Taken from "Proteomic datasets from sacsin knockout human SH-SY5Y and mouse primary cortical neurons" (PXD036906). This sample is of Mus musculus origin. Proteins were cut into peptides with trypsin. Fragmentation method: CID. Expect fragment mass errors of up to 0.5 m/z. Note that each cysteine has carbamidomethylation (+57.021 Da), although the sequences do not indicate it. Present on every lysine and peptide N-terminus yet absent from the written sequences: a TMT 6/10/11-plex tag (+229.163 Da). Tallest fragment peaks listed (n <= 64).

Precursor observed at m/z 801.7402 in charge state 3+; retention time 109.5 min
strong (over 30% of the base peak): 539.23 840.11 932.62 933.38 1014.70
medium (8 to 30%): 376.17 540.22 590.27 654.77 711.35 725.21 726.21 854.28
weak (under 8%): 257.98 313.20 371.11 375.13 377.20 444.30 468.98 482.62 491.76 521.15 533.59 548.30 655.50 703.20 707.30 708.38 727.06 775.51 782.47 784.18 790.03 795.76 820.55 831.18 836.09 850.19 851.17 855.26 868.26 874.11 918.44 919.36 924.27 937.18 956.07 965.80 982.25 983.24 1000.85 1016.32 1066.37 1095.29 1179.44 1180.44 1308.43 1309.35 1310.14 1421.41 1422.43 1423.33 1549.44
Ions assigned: 840.11 -> b12^2, 1014.70 -> b14^2, 539.23 -> y2, 933.38 -> b13^2, 376.17 -> y1, 711.35 -> b10^2, 725.21 -> y3, 654.77 -> b9^2, 540.22 -> y2 M+1, 726.21 -> y3 M+1, 854.28 -> y4, 590.27 -> b8^2, 919.36 -> b6-18, 775.51 -> b11^2, 377.20 -> y1 M+1, 1308.43 -> b9, 1179.44 -> b8, 491.76 -> y5^2, 1421.41 -> b10, 982.25 -> y5, 521.15 -> y2-18, 1422.43 -> b10 M+1, 795.76 -> parent-18^3, 1066.37 -> b7, 983.24 -> y5 M+1, 707.30 -> y3-18, 850.19 -> b5, 1180.44 -> b8 M+1, 703.20 -> b4, 851.17 -> b5 M+1
Sequences that fit: {"ENTEFSELELQEWYK": 0.99}
Modifications: only the fixed ones
Calculated mass: 2402.2048 Da
Bond coverage: 10 of 14
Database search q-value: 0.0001
Protein's organism: Mus musculus
Measured neutral mass: 2402.199 Da